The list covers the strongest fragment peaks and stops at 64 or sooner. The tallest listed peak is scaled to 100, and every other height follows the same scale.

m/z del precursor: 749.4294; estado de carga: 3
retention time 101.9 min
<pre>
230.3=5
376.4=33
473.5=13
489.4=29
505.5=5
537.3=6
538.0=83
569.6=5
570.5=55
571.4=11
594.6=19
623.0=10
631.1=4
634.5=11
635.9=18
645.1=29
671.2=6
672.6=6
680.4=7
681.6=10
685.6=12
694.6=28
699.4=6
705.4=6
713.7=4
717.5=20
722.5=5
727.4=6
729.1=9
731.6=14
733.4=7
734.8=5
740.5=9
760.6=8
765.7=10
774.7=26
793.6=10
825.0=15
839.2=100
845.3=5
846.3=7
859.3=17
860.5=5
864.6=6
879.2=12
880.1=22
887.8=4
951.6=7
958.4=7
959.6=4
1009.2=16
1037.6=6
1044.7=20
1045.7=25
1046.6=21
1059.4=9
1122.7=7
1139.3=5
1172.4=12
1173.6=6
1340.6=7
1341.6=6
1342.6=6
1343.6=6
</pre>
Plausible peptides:
  [+229.1629]-GSDIK[+229.1629]DLTVC[+57.0215]EPPK[+229.1629] (prob. 85%)
  [+229.1629]-GSDIK[+229.1629]DITVC[+57.0215]EPPK[+229.1629] (prob. 15%)
These differ only by I and L, which have the same mass.
Chemical formula: C90[13C]12H171N20[15N]3O30S; Mass error: +3.0 ppm; Intensity explained: 51%; Backbone bonds with an ion: 9 of 13; Precursor neutral mass: 2245.266 Da; Residues whose order the peaks leave open: G1-D3, I4-D6
Matched peaks for the first candidate:
<pre>
230.3=5 ?
376.4=33 y1
473.5=13 y2
489.4=29 b3
505.5=5 ?
537.3=6 ?
538.0=83 b6++
569.6=5 ?
570.5=55 y3
571.4=11 y3 13C
594.6=19 b7++
623.0=10 ?
631.1=4 ?
634.5=11 ?
635.9=18 ?
645.1=29 b8++
671.2=6 ?
672.6=6 ?
680.4=7 ?
681.6=10 y4-H2O
685.6=12 b9-H2O++
694.6=28 b9++
699.4=6 y4
705.4=6 ?
713.7=4 ?
717.5=20 ?
722.5=5 ?
727.4=6 ?
729.1=9 ?
731.6=14 ?
733.4=7 ?
734.8=5 ?
740.5=9 ?
760.6=8 ?
765.7=10 b10-H2O++
774.7=26 b10++
793.6=10 ?
825.0=15 ?
839.2=100 b11++
845.3=5 ?
846.3=7 ?
859.3=17 ?
860.5=5 ?
864.6=6 ?
879.2=12 ?
880.1=22 ?
887.8=4 b12++
951.6=7 ?
958.4=7 ?
959.6=4 ?
1009.2=16 ?
1037.6=6 ?
1044.7=20 ?
1045.7=25 ?
1046.6=21 ?
1059.4=9 ?
1122.7=7 ?
1139.3=5 ?
1172.4=12 ?
1173.6=6 ?
1340.6=7 ?
1341.6=6 ?
1342.6=6 ?
1343.6=6 ?
</pre>

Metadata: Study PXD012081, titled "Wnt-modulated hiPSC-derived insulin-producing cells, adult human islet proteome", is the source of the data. Sample from Homo sapiens. The protease here was trypsin. Tandem mass spectra were obtained on Orbitrap Fusion by means of CID fragmentation. Fragment tolerance: 0.5 m/z.